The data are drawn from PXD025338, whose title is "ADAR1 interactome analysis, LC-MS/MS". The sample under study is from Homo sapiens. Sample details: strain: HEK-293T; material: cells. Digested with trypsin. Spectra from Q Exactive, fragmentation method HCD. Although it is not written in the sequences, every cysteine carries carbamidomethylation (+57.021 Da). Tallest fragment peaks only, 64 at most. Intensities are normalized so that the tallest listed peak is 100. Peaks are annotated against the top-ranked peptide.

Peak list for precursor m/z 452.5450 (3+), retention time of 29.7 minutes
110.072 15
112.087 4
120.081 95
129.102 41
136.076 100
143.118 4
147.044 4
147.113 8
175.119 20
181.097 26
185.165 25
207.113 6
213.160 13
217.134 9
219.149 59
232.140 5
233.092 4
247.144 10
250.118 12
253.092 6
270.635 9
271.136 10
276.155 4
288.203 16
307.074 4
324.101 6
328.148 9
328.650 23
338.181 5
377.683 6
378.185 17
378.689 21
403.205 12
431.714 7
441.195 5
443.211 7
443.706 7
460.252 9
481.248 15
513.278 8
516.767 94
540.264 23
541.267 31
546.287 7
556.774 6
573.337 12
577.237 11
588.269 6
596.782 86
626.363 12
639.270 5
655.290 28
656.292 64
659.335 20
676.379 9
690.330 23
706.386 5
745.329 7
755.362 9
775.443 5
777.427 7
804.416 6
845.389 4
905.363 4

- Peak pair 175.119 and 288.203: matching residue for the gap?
  That is a gap of 113.084, so it matches leucine or isoleucine (L/I) (residue mass 113.084).

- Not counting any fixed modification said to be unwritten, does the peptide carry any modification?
  Modifications to report: none.

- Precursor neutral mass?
  From (m/z − 1.00728) × 3 we get 1354.613 Da.

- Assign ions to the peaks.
  175.119: y1
288.203: y2
546.287: y4
431.714: y6++
481.248: y7++
516.767: y8++
596.782: y9++
324.101: b2
845.389: y6-NH3
588.269: y9-NH3++
112.087: imm. R-NH3
136.076: imm. Y

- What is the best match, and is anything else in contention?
  YCAVCREELR, 99%